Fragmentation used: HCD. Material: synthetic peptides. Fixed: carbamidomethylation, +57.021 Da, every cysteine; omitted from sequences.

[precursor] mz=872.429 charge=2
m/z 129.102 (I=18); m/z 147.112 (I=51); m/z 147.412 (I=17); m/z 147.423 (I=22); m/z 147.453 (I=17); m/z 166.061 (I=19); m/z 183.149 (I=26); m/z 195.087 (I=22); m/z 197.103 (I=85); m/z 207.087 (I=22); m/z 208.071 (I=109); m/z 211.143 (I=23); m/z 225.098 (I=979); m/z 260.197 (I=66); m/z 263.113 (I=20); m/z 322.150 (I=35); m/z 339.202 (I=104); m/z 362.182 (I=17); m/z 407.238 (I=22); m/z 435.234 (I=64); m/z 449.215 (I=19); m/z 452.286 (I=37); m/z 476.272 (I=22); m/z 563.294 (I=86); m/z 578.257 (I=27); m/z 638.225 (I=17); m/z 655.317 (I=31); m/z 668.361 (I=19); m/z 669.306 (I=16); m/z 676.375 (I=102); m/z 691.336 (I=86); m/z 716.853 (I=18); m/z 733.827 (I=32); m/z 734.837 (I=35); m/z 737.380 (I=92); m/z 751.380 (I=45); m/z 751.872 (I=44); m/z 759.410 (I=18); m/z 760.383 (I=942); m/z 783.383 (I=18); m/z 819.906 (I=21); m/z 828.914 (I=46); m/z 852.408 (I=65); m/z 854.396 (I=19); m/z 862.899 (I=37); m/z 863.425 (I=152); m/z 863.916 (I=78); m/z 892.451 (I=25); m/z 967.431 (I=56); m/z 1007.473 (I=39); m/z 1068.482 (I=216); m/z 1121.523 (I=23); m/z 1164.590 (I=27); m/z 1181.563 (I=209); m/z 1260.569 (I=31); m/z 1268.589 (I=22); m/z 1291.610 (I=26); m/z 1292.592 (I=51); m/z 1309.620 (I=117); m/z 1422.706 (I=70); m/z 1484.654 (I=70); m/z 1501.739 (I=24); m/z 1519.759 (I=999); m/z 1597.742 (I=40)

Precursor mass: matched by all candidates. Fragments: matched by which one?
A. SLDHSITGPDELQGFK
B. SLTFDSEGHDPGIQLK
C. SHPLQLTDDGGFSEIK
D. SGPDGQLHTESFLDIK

C, namely SHPLQLTDDGGFSEIK.

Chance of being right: 0.99
What each peak is:
- y1-H2O, 129.102
- y1, 147.112
- int PL-CO, 183.149
- a2, 197.103
- b2-H2O, 207.087
- int PL, 211.143
- b2, 225.098
- y2, 260.197
- b3, 322.150
- int PLQ, 339.202
- a4, 407.238
- b4, 435.234
- int PLQL, 452.286
- y4, 476.272
- b5, 563.294
- y12^2, 655.317
- int PLQLTD, 668.361
- b13-H2O^2, 669.306
- b6, 676.375
- b14-H2O^2, 733.827
- y7, 737.380
- y14-H2O^2, 751.380
- y14-NH3^2, 751.872
- b7-H2O, 759.410
- y14^2, 760.383
- y15-H2O^2, 819.906
- y15^2, 828.914
- y8, 852.408
- precursor-H2O^2, 863.425
- precursor-NH3^2, 863.916
- b8, 892.451
- y9, 967.431
- b9, 1007.473
- y10, 1068.482
- b11, 1121.523
- y11, 1181.563
- b12, 1268.589
- y12-H2O, 1291.610
- y12-NH3, 1292.592
- y12, 1309.620
- y13, 1422.706
- b14, 1484.654
- y14-H2O, 1501.739
- y14, 1519.759
- b15, 1597.742